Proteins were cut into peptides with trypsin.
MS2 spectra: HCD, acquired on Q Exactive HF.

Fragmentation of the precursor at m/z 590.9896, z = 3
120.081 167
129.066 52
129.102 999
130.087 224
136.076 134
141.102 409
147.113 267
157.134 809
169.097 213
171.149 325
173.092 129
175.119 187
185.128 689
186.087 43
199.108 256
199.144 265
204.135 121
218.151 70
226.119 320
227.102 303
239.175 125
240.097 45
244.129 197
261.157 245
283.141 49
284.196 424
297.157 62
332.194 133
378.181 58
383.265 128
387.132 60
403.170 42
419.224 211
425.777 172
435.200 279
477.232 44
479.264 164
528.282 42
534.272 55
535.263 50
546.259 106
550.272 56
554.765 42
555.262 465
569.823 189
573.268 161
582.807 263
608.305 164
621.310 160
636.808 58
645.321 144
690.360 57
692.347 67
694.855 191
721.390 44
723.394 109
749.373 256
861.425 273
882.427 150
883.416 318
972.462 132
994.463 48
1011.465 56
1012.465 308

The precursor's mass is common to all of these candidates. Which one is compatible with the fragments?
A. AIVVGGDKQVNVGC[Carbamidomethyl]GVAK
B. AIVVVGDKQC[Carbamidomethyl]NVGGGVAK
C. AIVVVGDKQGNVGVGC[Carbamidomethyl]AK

AIVVVGDKQGNVGVGC[Carbamidomethyl]AK (C).

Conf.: 0.99
Marked peaks: y1-H2O (129.102), y1-NH3 (130.087), y1 (147.113), a2 (157.134), b2 (185.128), y2 (218.151), b3 (284.196), y3 (378.181), b4 (383.265), y4 (435.200), y5 (534.272), y13-NH3++ (636.808), y13++ (645.321), y7 (690.360), y14++ (694.855), y9 (861.425), y10-NH3 (972.462)